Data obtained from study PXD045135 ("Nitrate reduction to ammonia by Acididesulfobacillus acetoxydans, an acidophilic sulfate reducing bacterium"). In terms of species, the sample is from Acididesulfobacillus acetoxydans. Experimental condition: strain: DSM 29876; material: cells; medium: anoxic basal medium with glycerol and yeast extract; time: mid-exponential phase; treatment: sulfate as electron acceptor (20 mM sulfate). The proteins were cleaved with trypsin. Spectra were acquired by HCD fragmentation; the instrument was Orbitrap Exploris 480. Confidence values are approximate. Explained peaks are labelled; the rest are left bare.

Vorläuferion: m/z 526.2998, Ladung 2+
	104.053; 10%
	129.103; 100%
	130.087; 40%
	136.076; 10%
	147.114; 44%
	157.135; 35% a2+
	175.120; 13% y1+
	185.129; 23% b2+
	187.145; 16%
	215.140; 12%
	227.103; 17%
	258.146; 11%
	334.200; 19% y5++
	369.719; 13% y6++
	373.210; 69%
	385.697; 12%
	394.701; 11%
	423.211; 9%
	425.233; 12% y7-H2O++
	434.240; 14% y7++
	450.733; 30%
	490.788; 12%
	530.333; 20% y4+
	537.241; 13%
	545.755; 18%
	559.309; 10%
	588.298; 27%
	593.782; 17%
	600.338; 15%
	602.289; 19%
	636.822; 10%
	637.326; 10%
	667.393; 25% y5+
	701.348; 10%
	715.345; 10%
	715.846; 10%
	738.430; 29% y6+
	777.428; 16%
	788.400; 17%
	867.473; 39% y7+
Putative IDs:
- ALEAHEILR [99%]
Formula: C46H78N14O14 | Mass error: +2.7 ppm | Intensity explained: 29% | Protein match: Germination protease (gpr, A0A8S0X6Q4) | Organism: Acididesulfobacillus acetoxydans | Peptide ends: one end was not made by the enzyme | Stretches of unproven order: A1-L2, E6-L8